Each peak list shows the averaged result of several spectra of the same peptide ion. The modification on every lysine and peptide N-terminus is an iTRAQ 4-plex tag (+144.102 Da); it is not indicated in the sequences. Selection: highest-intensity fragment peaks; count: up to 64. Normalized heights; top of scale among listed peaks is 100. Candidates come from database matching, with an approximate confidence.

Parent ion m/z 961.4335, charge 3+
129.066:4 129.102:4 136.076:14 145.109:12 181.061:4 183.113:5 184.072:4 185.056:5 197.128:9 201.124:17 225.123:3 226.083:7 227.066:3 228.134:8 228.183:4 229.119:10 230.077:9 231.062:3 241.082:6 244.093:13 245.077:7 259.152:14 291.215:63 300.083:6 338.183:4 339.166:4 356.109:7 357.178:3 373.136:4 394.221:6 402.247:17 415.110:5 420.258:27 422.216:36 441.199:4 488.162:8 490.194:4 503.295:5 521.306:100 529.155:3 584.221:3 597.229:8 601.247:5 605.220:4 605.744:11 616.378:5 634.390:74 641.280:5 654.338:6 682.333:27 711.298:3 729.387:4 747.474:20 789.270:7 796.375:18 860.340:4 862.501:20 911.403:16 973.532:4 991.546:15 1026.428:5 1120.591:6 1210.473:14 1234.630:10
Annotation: y3 = 521.306; y4 = 634.390; y1 = 291.215; b2 = 422.216; y2 = 420.258; b4 = 682.333; y6 = 862.501; y5 = 747.474; b5 = 796.375; y2-H2O = 402.247; internal-DI-CO = 201.124; b6 = 911.403; y7 = 991.546; b9-H3PO4 = 1210.473; b1 = 259.152; Y immonium = 136.076; internal-NE = 244.093; tag ion = 145.109; internal-DI = 229.119; y9 = 1234.630; internal-ND = 230.077; internal-VQ = 228.134; internal-NEED = 488.162; internal-NE-H2O = 226.083; internal-ED = 245.077; a2 = 394.221; y8 = 1120.591; a4 = 654.338; b7 = 1026.428; y3-H2O = 503.295; y4-H2O = 616.378; y11-H2O++ = 729.387; internal-PYND = 490.194; internal-NEE = 373.136; internal-PYNDD = 605.220; internal-LNE-H2O = 339.166; y7-H2O = 973.532; internal-DD = 231.062; internal-LNE = 357.178; internal-ED-H2O = 227.066
Proposed sequence: NYPYNDDS(ph)DVQLNEEDIITEK (0.99)
Modified residues: phosphorylation on S8

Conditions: The sample under study is from Plasmodium falciparum. Precursors were fragmented using HCD.